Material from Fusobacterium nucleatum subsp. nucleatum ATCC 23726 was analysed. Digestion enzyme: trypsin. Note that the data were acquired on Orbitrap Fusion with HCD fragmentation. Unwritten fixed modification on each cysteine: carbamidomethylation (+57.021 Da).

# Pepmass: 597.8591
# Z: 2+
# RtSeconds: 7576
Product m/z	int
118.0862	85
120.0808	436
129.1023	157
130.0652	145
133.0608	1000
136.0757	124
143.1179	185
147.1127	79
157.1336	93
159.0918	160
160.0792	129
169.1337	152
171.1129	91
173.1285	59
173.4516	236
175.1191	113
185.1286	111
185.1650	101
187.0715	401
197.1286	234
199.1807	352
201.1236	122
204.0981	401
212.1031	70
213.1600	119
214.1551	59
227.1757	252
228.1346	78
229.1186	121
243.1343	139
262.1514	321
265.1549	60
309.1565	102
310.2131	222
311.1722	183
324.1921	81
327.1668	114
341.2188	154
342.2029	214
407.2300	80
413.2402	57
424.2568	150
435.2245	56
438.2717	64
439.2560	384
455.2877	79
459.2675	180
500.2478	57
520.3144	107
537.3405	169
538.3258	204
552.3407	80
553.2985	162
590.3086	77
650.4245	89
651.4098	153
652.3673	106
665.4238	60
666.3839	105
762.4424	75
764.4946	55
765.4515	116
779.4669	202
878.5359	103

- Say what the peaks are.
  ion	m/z
y1	133.0608
y2-NH3	187.0715
a2	199.1807
y2	204.0981
b2	227.1757
int(PVL)	310.2131
int(NPV)	311.1722
b3-NH3	324.1921
b3	341.2188
int(VLE)	342.2029
int(EVLA)	413.2402
int(LNPV)	424.2568
b4	438.2717
int(PVLE)	439.2560
int(LEVL)	455.2877
b5-NH3	520.3144
b5	537.3405
int(PVLEV)	538.3258
b6	650.4245
int(PVLEVL)	651.4098
b7-NH3	762.4424
b7	779.4669
b8	878.5359

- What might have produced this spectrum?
  ILNPVLEVLAN
Conf.: very strong, 99%

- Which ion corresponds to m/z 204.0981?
  The peak at m/z 204.0981 is assigned to y2, which represents the last 2 residues (AN), charge 1+.

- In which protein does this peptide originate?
  MORN repeat protein (HMPREF0397_1313, D5RDM8), residues 307 to 317.

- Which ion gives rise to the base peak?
  m/z: 133.0608 | Ion: y1 | Description: the last residue (N), charge 1+